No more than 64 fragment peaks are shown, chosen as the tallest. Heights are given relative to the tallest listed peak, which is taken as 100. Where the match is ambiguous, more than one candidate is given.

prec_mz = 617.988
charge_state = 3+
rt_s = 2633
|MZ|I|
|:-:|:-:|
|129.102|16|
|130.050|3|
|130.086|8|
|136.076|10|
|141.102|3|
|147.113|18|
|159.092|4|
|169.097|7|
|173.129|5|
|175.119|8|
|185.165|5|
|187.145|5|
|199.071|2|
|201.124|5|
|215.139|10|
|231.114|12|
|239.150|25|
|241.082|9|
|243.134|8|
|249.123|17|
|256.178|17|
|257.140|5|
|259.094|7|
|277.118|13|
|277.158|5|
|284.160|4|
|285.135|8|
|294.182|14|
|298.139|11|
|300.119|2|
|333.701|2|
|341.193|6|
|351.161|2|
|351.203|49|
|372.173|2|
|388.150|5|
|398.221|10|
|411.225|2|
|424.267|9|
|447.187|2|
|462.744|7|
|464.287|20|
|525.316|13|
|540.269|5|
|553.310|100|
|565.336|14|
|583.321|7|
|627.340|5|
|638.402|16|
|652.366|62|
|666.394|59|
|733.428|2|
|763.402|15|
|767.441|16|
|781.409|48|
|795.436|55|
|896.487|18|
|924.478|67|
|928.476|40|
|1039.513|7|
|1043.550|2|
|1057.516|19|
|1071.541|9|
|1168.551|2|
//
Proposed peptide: VRPAELEQ[Deamidated]FESTIGFK (0.99)
Modifications: deamidation on Q8 | Formula: C84H130N20O27 | Monoisotopic mass: 1850.9414 Da | Intensity explained: 89% | Backbone bonds with an ion: 13 of 15 | Protein match: Band 4.1-like protein 2 (EPB41L2, O43491)
Peak assignments:
ion	m/z
y1-H2O	129.10
y1-NH3	130.09
PA-CO internal	141.10
y1	147.11
PA internal	169.10
TI-CO internal	187.15
TI internal	215.14
b2-NH3	239.15
EQ[Deamidated]-H2O internal	241.08
EL internal	243.13
Q[Deamidated]F-CO internal	249.12
b2	256.18
EQ[Deamidated] internal	259.09
Q[Deamidated]F internal	277.12
b5 2+	277.16
y2	294.18
PAE internal	298.14
b6 2+	333.70
y3	351.20
b7 2+	398.22
PAEL internal	411.23
b4	424.27
b8 2+	462.74
y4	464.29
a5	525.32
PAELE internal	540.27
b5	553.31
y5	565.34
a6	638.40
y6	652.37
b6	666.39
y7-H2O	763.40
a7	767.44
y7	781.41
b7	795.44
a8	896.49
b8	924.48
y8	928.48
y9-H2O	1039.51
a9	1043.55
y9	1057.52
b9	1071.54
y10-H2O	1168.55

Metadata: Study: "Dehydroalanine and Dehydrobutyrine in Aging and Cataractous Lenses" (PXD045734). The specimen is from Homo sapiens. Conditions of this sample: material: lens fiber cells; extract: urea-insoluble fraction. The digest was prepared with trypsin. The peptide ions were fragmented by HCD; the mass spectrometer was Q Exactive.